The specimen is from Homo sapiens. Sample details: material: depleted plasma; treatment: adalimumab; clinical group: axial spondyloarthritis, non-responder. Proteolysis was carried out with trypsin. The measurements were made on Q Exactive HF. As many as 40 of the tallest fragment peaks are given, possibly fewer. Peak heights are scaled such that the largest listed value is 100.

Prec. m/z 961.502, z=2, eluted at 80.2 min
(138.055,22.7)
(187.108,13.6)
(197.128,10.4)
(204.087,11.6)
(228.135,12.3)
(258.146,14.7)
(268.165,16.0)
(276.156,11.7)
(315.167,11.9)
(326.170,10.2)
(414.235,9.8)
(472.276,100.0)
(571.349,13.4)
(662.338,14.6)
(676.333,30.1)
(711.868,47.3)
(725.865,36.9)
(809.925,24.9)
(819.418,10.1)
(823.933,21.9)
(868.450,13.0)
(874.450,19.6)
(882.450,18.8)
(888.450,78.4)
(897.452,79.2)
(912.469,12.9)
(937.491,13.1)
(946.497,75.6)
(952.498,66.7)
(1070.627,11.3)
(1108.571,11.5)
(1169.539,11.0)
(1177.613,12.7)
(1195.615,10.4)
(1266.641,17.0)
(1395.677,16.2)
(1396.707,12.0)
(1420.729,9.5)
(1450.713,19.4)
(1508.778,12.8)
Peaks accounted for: nothing assigned
Best candidate: unassigned